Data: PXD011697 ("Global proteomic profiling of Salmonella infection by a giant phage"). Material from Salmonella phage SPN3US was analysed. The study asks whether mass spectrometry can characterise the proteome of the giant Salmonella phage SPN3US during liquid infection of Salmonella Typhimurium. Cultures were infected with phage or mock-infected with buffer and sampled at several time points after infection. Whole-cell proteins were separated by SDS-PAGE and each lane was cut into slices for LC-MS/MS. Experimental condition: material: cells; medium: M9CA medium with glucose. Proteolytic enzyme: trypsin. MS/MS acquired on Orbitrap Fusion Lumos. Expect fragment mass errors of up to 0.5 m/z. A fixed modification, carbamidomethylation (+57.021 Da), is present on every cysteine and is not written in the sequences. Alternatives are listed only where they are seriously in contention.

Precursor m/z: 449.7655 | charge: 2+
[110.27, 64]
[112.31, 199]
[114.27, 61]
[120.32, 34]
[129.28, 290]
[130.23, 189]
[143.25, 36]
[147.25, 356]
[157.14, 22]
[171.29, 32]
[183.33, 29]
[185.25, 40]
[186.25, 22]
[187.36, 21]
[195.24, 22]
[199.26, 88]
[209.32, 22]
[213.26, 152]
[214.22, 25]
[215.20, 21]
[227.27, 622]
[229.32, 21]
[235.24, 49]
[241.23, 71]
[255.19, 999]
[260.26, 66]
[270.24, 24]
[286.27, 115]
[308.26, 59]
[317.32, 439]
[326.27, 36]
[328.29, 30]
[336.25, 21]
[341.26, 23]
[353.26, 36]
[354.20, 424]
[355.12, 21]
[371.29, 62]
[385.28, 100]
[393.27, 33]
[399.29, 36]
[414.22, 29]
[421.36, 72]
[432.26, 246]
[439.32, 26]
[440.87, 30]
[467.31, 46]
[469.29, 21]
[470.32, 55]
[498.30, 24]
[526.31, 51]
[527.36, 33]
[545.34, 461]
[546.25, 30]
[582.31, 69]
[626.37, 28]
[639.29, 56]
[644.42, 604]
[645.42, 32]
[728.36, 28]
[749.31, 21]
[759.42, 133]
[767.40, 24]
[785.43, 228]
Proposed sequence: [+26.0157]-LDVLDGLK, likely
Measured neutral mass: 897.516 Da
Interpreted peaks: b2 (255.19) | a2 (227.27) | y6 (644.42) | y5 (545.34) | y3 (317.32) | b3 (354.20) | y1 (147.25) | y4 (432.26) | y7 (759.42) | b5 (582.31) | y2 (260.26) | b6 (639.29) | b4 (467.31) | a3 (326.27) | y6+i (645.42) | y5+i (546.25) | y4-H2O (414.22) | y6-H2O (626.37) | a4 (439.32) | b3-H2O (336.25) | b3+i (355.12)